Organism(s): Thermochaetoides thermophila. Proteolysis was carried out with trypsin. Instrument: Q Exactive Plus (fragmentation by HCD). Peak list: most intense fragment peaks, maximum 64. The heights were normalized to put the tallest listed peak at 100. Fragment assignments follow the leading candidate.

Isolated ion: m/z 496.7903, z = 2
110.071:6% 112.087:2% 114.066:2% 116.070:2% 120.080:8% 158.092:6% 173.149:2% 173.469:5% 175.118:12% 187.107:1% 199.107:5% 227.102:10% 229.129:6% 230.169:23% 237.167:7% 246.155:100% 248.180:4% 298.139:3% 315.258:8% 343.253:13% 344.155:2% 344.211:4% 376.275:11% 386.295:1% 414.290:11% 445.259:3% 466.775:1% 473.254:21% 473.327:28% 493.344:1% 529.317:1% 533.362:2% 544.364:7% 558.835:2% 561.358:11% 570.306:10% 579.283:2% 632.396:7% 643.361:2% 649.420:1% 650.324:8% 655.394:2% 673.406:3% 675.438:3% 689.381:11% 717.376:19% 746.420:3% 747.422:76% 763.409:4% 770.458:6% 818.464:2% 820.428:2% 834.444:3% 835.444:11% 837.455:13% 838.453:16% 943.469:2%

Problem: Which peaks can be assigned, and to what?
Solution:
- 246.155: y2
- 747.422: b5
- 230.169: whole tag
- 343.253: b1
- 175.118: y1
- 414.290: b2
- 561.358: b3
- 120.080: F immonium
- 650.324: y6
- 315.258: a1
- 632.396: b4
- 158.092: y1-17
- 229.129: y2-17
- 818.464: b6
- 533.362: a3
- 344.155: y3-17
- 112.087: R-17 immonium
- 579.283: y5
- 386.295: a2

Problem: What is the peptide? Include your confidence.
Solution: {"[+229.1629]-IAFADAR": "99%"}

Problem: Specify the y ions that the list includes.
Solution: y1, y2, y5 and y6.

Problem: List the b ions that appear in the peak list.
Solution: b1, b2, b3, b4, b5 and b6.

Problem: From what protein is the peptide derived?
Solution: Gamma-glutamyltransferase-like protein (CTHT_0061780, G0SFE7, Chaetomium thermophilum), residues 345 to 351.

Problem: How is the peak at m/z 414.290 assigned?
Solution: The signal at m/z 414.290 corresponds to b2, namely the first 2 residues (IA), charge 1+.